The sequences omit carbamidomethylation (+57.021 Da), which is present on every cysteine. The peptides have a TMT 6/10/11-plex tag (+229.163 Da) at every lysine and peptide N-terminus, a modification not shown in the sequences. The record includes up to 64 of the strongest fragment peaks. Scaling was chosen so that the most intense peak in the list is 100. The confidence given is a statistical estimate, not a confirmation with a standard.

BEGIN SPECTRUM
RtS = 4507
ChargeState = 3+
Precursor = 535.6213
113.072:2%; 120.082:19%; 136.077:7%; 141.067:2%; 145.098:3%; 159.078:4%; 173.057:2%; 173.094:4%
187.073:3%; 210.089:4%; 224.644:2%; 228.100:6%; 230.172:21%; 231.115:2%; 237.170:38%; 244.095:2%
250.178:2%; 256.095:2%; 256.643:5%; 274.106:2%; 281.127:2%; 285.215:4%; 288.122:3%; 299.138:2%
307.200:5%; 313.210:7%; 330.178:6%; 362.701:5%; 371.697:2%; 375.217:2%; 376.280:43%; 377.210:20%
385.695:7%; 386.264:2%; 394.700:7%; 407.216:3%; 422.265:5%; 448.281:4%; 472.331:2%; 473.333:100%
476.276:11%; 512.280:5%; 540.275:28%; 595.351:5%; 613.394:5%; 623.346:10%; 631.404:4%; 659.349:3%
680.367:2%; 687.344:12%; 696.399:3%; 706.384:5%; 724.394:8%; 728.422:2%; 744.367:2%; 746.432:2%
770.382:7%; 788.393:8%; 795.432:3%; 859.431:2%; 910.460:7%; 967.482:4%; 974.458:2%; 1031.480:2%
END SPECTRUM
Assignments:
| m/z | ion |
|---|---|
| 120.082 | imm. F |
| 136.077 | imm. Y |
| 141.067 | int. GT-H2O |
| 145.098 | int. TA-CO |
| 159.078 | int. GT |
| 173.057 | int. DG |
| 173.094 | int. TA |
| 187.073 | int. AD |
| 230.172 | whole tag |
| 237.170 | y2++ |
| 244.095 | int. ADG |
| 256.095 | int. DGT-H2O |
| 274.106 | int. DGT |
| 288.122 | int. TAD |
| 307.200 | y4-H2O++ |
| 376.280 | y1 |
| 377.210 | b1 |
| 473.333 | y2 |
| 476.276 | b2-CH4SO |
| 512.280 | a2 |
| 540.275 | b2 |
| 613.394 | y4-H2O |
| 623.346 | b3-CH4SO |
| 631.404 | y4 |
| 659.349 | a3 |
| 687.344 | b3 |
| 724.394 | b4-CH4SO |
| 728.422 | y5-H2O |
| 746.432 | y5 |
| 770.382 | b4-H2O |
| 788.393 | b4 |
| 795.432 | b5-CH4SO |
| 859.431 | b5 |
| 910.460 | b6-CH4SO |
| 967.482 | b7-CH4SO |
| 974.458 | b6 |
| 1031.480 | b7 |
Proposed sequence: M[+15.9949]YFTADGTPK (99%)
PTMs: oxidation on M1; Explained intensity: 80%; Taxon: Desulfitobacterium hafniense; Measured neutral mass: 1603.842 Da; Residues the ladder does not order: none

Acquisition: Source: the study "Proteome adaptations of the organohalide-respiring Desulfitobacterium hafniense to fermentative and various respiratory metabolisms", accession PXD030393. The sample originates from Desulfitobacterium hafniense DCB-2. Experimental condition: strain: DCB-2; material: cells; extract: OFF-Gel peptide fraction; fraction: 06. Digestion enzyme: trypsin. Spectra were recorded on Orbitrap Fusion Lumos using HCD fragmentation.